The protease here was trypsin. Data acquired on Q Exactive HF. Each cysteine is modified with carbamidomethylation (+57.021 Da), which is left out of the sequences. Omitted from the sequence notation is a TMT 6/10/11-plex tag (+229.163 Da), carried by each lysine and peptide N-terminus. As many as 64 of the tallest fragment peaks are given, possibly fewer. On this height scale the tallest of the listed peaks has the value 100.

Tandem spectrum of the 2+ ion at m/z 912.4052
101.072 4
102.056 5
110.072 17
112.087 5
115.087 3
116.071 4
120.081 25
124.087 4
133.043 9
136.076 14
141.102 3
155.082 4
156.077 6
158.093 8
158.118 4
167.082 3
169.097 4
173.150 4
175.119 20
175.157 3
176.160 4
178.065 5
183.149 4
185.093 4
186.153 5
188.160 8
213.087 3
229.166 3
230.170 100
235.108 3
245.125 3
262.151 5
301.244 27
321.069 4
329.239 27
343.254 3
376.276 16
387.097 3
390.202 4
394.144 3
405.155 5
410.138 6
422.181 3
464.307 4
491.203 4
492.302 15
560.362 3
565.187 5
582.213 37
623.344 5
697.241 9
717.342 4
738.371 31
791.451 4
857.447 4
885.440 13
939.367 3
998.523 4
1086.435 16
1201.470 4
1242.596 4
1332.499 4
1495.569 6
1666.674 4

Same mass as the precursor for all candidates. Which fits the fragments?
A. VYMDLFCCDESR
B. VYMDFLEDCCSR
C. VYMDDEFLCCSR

B, i.e. VYMDFLEDCCSR. Matched b and y ions per candidate: 11 for A, 17 for B and 13 for C.

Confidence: 0.99
Fragment annotation: 102.056 (E immonium), 112.087 (R-NH3 immonium), 120.081 (F immonium), 133.043 (C(cam) immonium), 136.076 (Y immonium), 158.093 (y1-NH3), 175.119 (y1), 230.170 (intact tag), 245.125 (y2-NH3), 262.151 (y2), 301.244 (a1), 321.069 (internal CC), 329.239 (b1), 390.202 (internal FLE), 394.144 (internal MDF), 405.155 (y3-NH3), 410.138 (internal YMD), 422.181 (y3), 464.307 (a2), 492.302 (b2), 565.187 (y4-NH3), 582.213 (y4), 623.344 (b3), 697.241 (y5), 738.371 (b4), 857.447 (a5), 885.440 (b5), 939.367 (y7), 998.523 (b6), 1086.435 (y8), 1201.470 (y9), 1242.596 (b8), 1332.499 (y10), 1495.569 (y11)